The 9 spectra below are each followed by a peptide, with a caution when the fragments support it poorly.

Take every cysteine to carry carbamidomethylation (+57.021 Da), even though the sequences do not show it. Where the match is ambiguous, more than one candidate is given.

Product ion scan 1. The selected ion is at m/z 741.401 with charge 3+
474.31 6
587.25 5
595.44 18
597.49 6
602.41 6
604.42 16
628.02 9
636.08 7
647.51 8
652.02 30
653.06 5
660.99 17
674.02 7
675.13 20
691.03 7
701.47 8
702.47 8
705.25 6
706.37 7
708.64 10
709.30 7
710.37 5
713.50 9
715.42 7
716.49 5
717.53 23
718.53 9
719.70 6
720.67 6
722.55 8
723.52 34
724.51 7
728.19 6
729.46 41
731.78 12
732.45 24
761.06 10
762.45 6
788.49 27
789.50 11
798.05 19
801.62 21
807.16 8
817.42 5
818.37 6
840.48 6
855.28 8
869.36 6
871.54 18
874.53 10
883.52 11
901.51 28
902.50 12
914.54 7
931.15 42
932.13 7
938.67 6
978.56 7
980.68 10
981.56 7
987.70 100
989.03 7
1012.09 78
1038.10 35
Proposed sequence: MPLATSNSFGNSLLSVQLLTK isolated at M+1, 0.90
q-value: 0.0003
Stretches of unproven order: M1-N7, S8-S12
Fragment ions: 474.31 [y4], 602.41 [y5], 701.47 [y6], 788.49 [y7], 901.51 [y8], 715.42 [b7], 604.42 [b12^2], 660.99 [b13^2], 717.53 [b14^2], 761.06 [b15^2], 874.53 [b17^2], 931.15 [b18^2], 987.70 [b19^2], 1038.10 [b20^2], 883.52 [y8-H2O], 628.02 [y12-H2O^2], 595.44 [b12-H2O^2], 652.02 [b13-H2O^2], 801.62 [b16-H2O^2], 789.50 [y7 M+1], 902.50 [y8 M+1]

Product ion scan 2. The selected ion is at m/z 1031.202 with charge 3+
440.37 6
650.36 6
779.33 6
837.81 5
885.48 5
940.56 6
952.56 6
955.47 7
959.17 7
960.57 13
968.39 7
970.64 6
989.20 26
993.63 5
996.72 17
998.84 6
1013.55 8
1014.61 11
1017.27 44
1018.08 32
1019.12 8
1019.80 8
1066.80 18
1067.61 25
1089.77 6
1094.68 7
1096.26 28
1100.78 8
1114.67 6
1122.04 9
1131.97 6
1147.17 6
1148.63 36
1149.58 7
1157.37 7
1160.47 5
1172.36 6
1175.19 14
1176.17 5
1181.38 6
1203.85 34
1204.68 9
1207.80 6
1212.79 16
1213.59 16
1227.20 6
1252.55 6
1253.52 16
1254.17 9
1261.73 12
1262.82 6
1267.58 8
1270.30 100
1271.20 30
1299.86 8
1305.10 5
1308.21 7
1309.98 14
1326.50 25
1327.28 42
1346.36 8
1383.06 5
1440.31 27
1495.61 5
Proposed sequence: LVNLINEYVGGFVENINHDNLN(deam)YSVLK, 0.50; alternatively LVNLINEYVGGFVENINHDN(deam)LNYSVLK, 0.30
Positional isomers that this scan does not fully resolve.
Fragment ions for the first candidate: 1203.85 [y10], 989.20 [y17^2], 1017.27 [y18^2], 1148.63 [y20^2], 1213.59 [y21^2], 1270.30 [y22^2], 1326.50 [y23^2], 1440.31 [y25^2], 440.37 [b4], 1013.55 [b18^2], 779.33 [b7-NH3], 960.57 [y16^2 or y25^3], 1066.80 [y19^2 or y9], 1204.68 [y10 M+1]

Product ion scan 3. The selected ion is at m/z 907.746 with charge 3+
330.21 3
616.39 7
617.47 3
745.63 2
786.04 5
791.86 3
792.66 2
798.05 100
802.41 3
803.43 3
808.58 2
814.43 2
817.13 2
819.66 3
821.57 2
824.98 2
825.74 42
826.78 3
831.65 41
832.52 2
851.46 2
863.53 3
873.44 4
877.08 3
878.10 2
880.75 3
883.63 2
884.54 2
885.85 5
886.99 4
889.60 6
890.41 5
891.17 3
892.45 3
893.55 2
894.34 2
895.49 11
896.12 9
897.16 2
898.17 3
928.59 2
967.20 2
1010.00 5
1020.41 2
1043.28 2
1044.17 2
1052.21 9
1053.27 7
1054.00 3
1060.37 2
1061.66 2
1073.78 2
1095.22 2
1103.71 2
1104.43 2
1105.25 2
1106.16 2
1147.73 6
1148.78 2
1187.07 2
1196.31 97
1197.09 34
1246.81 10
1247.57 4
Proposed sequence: DLTPSTSYTFEFTGESDAGEGQPKR isolated at M+1, 0.75; alternatively DLTPSTSYTFEFTGESDAGEGQ(deam)PKR, 0.15
The extra dalton could be deamidation or an isotope peak.
Fragment ions for the first candidate: 1010.00 [y18^2], 1147.73 [y21^2], 1196.31 [y22^2], 798.05 [y22^3], 1246.81 [y23^2], 831.65 [y23^3], 330.21 [b3]

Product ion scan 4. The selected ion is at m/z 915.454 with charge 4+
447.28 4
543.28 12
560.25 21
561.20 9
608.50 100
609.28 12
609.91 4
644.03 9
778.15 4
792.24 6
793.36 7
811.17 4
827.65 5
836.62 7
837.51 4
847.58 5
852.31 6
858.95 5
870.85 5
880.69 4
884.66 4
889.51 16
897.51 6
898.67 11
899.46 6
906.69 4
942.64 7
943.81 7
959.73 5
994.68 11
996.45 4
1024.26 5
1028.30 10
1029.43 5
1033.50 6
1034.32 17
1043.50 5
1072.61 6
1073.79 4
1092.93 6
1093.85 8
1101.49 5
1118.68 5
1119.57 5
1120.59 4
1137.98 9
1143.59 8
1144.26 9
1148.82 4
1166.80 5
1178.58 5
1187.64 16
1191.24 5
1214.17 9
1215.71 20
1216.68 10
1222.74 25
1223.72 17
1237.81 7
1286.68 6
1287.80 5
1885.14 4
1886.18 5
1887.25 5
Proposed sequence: LFDAIPSPYDNQIQAENANN(deam)GVAPPDLSYVVLGR, 0.25
Fragment ions: 543.28 [y5], 793.36 [y7], 1118.68 [y10], 1215.71 [y11], 608.50 [y11^2], 1286.68 [y12], 644.03 [y12^2], 836.62 [y16^2], 1092.93 [y21^2], 447.28 [b4], 560.25 [b5], 1119.57 [b10], 994.68 [b18^2], 1137.98 [b21^2], 1222.74 [b23^2], 889.51 [y8-NH3], 561.20 [b5 M+1], 1120.59 [b10 M+1], 1216.68 [y11 M+1], 1287.80 [y12 M+1]

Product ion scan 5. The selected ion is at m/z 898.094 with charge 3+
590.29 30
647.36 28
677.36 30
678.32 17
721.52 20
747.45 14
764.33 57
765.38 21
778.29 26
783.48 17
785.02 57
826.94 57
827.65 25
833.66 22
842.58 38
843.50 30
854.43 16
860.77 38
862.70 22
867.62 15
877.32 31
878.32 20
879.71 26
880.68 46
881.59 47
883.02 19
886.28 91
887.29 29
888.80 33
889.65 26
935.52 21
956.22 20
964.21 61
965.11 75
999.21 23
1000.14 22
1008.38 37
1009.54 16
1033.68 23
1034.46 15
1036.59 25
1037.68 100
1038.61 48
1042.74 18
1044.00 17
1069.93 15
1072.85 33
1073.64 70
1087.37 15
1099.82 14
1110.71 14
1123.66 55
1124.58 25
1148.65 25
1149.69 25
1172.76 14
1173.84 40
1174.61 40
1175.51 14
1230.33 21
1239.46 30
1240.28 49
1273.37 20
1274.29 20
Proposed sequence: NHGSQFLESSSPAVLELMSSNQNSK isolated at M+1, 0.85; alternatively N(deam)HGSQFLESSSPAVLELMSSNQNSK, 0.10
The extra dalton could be deamidation or an isotope peak.
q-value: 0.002
Stretches of unproven order: N1-S4, Q5-V14, L15-E16, L17-M18, N21-Q22, N23-S24
Fragment ions for the first candidate: 590.29 [y5], 677.36 [y6], 764.33 [y7], 1008.38 [y9], 1148.65 [y21^2], 721.52 [b14^2], 842.58 [b16^2], 1172.76 [b22^2], 1273.37 [b24^2], 678.32 [y6 M+1], 765.38 [y7 M+1], 1009.54 [y9 M+1]

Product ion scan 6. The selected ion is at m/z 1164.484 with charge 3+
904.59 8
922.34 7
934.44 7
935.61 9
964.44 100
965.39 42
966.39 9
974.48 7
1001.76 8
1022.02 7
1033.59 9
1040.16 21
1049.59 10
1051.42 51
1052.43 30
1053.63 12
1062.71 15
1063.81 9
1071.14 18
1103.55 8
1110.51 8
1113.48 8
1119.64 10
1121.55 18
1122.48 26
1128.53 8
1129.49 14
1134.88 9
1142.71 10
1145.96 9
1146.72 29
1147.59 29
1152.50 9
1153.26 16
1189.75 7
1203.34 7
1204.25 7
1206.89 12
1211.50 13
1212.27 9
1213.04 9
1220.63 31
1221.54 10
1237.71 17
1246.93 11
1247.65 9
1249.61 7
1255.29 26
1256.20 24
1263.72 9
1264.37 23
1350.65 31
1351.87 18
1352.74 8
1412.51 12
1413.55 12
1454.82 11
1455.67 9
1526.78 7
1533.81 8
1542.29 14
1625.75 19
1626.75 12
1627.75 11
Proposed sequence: SEGDFDHWFGAYNVGEDDVNNASPEEAEAYR isolated at M+1, 0.60; alternatively SEGDFDHWFGAYN(deam)VGEDDVNNASPEEAEAYR, 0.10; alternatively SEGDFDHWFGAYNVGEDDVNN(deam)ASPEEAEAYR, 0.10; alternatively SEGDFDHWFGAYNVGEDDVN(deam)NASPEEAEAYR, 0.05
Fragment ions for the first candidate: 964.44 [y8], 1051.42 [y9], 1122.48 [y10], 1350.65 [y12], 1040.16 [y19^2], 974.48 [b8], 1249.61 [b11], 1412.51 [b12], 1526.78 [b13], 1625.75 [b14], 1071.14 [b19^2], 1220.63 [b22^2], 1264.37 [b23^2], 1103.55 [b9-H2O], 1121.55 [b9 or y20^2], 965.39 [y8 M+1], 1052.43 [y9 M+1], 1413.55 [b12 M+1], 1626.75 [b14 M+1]

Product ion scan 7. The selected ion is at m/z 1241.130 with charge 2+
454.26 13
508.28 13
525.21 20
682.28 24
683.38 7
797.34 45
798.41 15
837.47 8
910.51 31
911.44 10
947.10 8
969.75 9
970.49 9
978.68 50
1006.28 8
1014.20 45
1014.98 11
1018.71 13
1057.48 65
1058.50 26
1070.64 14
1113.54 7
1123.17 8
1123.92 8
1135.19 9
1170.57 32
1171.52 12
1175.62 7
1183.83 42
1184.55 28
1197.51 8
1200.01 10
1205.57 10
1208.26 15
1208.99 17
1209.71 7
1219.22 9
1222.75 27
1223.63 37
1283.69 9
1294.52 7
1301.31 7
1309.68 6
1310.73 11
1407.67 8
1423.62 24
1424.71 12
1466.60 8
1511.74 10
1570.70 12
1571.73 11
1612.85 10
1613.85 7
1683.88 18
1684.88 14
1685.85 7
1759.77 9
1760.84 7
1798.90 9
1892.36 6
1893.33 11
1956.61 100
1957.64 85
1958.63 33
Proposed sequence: NPEIAPVM(ox)TNNLLFIDTSAFTR isolated at M+1, 0.99
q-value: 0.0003
Stretches of unproven order: P6-V7, T17-R22
Fragment ions: 682.28 [y6], 797.34 [y7], 910.51 [y8], 1057.48 [y9], 1170.57 [y10], 1283.69 [y11], 1511.74 [y13], 1612.85 [y14], 1759.77 [y15], 978.68 [y17^2], 1014.20 [y18^2], 1070.64 [y19^2], 1135.19 [y20^2], 1183.83 [y21^2], 454.26 [b4], 525.21 [b5], 1197.51 [b11], 1310.73 [b12], 1423.62 [b13], 1570.70 [b14], 1683.88 [b15], 1798.90 [b16], 508.28 [b5-NH3], 683.38 [y6 M+1], 798.41 [y7 M+1], 911.44 [y8 M+1], 1058.50 [y9 M+1], 1171.52 [y10 M+1], 1424.71 [b13 M+1], 1571.73 [b14 M+1], 1613.85 [y14 M+1], 1684.88 [b15 M+1], 1760.84 [y15 M+1]

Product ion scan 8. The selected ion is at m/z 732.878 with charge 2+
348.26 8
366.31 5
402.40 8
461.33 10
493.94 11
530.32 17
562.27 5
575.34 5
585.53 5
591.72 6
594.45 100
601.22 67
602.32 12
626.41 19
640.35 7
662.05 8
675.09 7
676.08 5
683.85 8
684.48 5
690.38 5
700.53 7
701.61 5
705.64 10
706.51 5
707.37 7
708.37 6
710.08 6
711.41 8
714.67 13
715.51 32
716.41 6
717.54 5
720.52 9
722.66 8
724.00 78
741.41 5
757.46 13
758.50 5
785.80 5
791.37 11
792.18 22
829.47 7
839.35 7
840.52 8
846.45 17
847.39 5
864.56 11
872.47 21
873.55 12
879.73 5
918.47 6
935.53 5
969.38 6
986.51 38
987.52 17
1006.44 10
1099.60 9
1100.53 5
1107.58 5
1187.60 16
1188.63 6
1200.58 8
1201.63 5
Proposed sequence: TYTINN(deam)GVAQNLR, 0.95
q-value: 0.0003
Stretches of unproven order: T1-Y2, N11-R13
Fragment ions: 402.40 [y3], 530.32 [y4], 601.22 [y5], 700.53 [y6], 757.46 [y7], 872.47 [y8], 986.51 [y9], 493.94 [y9^2], 1099.60 [y10], 1200.58 [y11], 366.31 [b3], 708.37 [b6], 864.56 [b8], 935.53 [b9], 969.38 [y9-NH3], 348.26 [b3-H2O], 461.33 [b4-H2O], 575.34 [b5-H2O], 690.38 [b6-H2O], 846.45 [b8-H2O], 918.47 [b9-NH3], 724.00 [precursor-H2O^2], 602.32 [y5 M+1], 758.50 [y7 M+1], 873.55 [y8 M+1], 987.52 [y9 M+1], 1100.53 [y10 M+1], 1201.63 [y11 M+1]

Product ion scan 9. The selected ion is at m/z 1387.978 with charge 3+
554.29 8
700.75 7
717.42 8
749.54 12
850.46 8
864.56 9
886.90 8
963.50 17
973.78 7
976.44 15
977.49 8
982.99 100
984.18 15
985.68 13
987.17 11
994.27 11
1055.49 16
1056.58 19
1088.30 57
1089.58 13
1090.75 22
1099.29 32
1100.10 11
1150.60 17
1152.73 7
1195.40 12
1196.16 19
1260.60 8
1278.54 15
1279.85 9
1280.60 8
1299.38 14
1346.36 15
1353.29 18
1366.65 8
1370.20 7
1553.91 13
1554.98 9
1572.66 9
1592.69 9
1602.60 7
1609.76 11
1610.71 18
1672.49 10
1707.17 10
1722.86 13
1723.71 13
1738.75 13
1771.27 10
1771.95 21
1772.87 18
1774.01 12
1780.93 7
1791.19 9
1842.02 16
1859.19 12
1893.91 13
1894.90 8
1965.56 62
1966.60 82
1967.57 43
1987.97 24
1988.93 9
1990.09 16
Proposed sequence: FKTPENPAGLGGEVSSTVSQPIPEESEDEGEVDETGVESK isolated at M+1, 0.65; alternatively FKTPENPAGLGGEVSSTVSQ(deam)PIPEESEDEGEVDETGVESK, 0.05
Fragment ions for the first candidate: 749.54 [y7], 864.56 [y8], 963.50 [y9], 1278.54 [y12], 1609.76 [y15], 1738.75 [y16], 982.99 [y18^2], 1088.30 [y20^2], 1195.40 [y22^2], 1553.91 [y30^2], 1610.71 [y31^2], 1722.86 [y34^2], 717.42 [b6], 1055.49 [b10], 1771.95 [b18], 886.90 [b18^2], 994.27 [b20^2], 1099.29 [b22^2], 1707.17 [b33^2], 1260.60 [y12-H2O], 1592.69 [y15-NH3], 1772.87 [b18 M+1]

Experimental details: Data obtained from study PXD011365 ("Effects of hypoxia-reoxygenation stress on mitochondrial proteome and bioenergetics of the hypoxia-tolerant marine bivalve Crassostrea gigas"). Organism(s): Magallana gigas. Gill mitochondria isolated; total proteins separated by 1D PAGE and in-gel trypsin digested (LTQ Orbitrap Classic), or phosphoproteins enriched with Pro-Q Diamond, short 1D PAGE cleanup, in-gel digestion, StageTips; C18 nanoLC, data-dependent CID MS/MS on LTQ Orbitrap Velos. The proteins underwent trypsin digestion. Fragment tolerance: 0.5 m/z.